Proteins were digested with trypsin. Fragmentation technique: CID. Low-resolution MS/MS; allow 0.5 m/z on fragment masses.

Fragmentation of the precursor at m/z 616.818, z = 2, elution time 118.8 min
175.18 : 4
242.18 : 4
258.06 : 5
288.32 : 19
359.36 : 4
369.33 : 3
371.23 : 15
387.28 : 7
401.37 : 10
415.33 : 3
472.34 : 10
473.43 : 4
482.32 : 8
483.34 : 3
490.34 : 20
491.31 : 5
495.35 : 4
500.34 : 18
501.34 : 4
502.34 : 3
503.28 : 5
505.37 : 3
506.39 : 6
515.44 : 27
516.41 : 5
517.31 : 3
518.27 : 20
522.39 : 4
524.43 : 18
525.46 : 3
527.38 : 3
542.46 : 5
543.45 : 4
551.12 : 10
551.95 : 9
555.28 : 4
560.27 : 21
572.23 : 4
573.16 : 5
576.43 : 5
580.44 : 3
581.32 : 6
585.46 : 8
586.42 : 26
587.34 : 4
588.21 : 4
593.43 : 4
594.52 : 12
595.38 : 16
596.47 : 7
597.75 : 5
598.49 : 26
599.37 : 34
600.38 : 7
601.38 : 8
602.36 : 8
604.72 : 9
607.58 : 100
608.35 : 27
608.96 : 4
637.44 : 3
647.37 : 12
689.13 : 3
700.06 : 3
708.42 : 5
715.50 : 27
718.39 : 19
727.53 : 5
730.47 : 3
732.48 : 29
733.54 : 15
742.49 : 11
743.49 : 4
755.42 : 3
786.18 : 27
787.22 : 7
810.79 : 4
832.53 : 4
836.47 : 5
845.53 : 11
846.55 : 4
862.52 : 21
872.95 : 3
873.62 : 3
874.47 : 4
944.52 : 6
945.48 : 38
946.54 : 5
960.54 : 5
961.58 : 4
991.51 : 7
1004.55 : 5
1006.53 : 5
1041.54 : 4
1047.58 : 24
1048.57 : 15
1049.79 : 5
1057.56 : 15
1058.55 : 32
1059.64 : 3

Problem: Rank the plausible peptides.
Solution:
  [+42.0106]-AQEFEANILR - 99%

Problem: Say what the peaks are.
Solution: 175.18 is y1 | 288.32 is y2 | 401.37 is y3 | 515.44 is y4 | 586.42 is y5 | 715.50 is y6 | 862.52 is y7 | 991.51 is y8 | 560.27 is y9(2+) | 242.18 is b2 | 371.23 is b3 | 518.27 is b4 | 647.37 is b5 | 718.39 is b6 | 832.53 is b7 | 945.48 is b8 | 1058.55 is b9 | 845.53 is y7-NH3 | 500.34 is b4-H2O | 1041.54 is b9-NH3 | 490.34 is a4 | 607.58 is p-H2O(2+) | 516.41 is y4 13C | 587.34 is y5 13C | 846.55 is y7-NH3 13C | 946.54 is b8 13C | 1059.64 is b9 13C

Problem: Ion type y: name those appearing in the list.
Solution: y1, y2, y3, y4, y5, y6, y7, y8 and y9.

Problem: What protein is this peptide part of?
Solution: Uncharacterized protein (A0A8W8LTX7), residues 2 to 11 (other genes whose proteins hold it: 7).